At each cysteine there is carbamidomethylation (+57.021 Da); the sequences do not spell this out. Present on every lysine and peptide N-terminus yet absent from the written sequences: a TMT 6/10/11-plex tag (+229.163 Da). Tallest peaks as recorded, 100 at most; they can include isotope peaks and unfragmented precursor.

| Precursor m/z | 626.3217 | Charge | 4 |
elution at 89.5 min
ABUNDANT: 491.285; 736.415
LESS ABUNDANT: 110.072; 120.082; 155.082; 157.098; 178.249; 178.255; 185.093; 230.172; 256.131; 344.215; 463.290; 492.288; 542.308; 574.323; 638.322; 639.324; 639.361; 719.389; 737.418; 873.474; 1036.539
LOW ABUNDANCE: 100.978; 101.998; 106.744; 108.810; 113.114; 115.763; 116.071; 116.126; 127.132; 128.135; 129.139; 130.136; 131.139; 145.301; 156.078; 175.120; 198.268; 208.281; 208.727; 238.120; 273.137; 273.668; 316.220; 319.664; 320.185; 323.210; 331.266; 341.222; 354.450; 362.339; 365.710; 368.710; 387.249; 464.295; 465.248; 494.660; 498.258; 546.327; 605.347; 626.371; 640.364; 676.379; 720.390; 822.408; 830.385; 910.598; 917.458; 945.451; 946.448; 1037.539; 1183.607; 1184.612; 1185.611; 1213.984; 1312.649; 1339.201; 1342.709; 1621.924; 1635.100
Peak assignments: 175.120 is y1 +R, 542.308 is y6, 639.361 is y7 +P, 320.185 is y7^2, 736.415 is y8 +P, 368.710 is y8^2, 873.474 is y9 +H, 1036.539 is y10 +Y, 1183.607 is y11 +F, 1312.649 is y12 +E, 344.215 is b1 +N, 491.285 is b2 +F, 638.322 is b3 +M(ox), 822.408 is b5 +PS, 719.389 is y8-17, 574.323 is b3-64, 316.220 is a1, 463.290 is a2, 155.082 is int. PG, 157.098 is int. GV, 185.093 is int. PS, 238.120 is int. PGT-18, 256.131 is int. PGT, 465.248 is int. PGGPGV, 498.258 is int. PGTIE, 110.072 is imm H, 120.082 is imm F, 230.172 is intact tag, 127.132 is reporter, 128.135 is reporter, 129.139 is reporter, 130.136 is reporter, 131.139 is reporter, 464.295 is a2 M+1, 492.288 is b2 M+1, 639.324 is b3 M+1, 640.364 is y7 M+1, 720.390 is y8-17 M+1, 737.418 is y8 M+1, 1037.539 is y10 M+1, 1184.612 is y11 M+1, 1185.611 is y11 M+2
Call: NFM(ox)PSPGTIEFYHPPGGPGVR
Certainty: almost certain
Chemical formula: C112[13C]4H169N28[15N]O31S
Error: +8.5 ppm
Share of listed intensity explained: 75%
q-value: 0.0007
Precursor neutral mass: 2501.258 Da

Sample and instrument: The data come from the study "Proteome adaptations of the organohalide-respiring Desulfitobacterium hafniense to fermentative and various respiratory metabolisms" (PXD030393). Sample organism: Desulfitobacterium hafniense DCB-2. Sample conditions: strain: DCB-2; material: cells; extract: OFF-Gel peptide fraction; fraction: 10. Digestion enzyme: trypsin. Instrument: Orbitrap Fusion Lumos, HCD.